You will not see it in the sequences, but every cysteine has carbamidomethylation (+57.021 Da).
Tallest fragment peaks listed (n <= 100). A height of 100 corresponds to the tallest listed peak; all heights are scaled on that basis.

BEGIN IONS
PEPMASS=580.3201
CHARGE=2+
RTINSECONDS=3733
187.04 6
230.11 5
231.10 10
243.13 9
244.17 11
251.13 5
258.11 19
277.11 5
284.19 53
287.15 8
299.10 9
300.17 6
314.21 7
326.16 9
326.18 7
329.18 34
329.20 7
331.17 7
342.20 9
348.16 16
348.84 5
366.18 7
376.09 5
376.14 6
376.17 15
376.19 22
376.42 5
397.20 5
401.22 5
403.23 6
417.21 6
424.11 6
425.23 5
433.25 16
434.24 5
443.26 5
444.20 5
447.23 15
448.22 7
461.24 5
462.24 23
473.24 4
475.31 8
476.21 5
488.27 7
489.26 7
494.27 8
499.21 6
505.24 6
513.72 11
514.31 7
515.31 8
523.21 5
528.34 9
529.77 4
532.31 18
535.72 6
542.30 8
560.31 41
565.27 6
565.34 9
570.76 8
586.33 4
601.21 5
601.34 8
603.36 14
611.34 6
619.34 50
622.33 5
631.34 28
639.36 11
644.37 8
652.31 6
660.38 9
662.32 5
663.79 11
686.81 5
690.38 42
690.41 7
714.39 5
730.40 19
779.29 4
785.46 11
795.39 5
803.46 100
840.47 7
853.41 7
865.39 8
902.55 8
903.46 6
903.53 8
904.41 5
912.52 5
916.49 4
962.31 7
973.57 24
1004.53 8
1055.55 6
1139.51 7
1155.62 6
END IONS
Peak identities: 244.17 [y2 +PK] | 619.34 [y5 +FEV] | 690.38 [y6 +A] | 803.46 [y7 +L] | 902.55 [y8 +V] | 973.57 [y9 +A] | 258.11 [b3 +GEA] | 916.49 [b9] | 601.34 [y5-18] | 785.46 [y7-18] | 443.26 [y8-17^2] | 348.16 [int AFE] | 376.19 [int FEV] | 461.24 [int LAFE] | 473.24 [int FEVP]
What it could be:
1. GEAVLAFEVPK [99%]
Mods: none | Error: -2.4 ppm | Cleavages seen: 6 of 10 | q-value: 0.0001

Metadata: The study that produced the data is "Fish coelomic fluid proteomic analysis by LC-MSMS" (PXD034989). Protease used: trypsin. The instrument used was timsTOF Pro.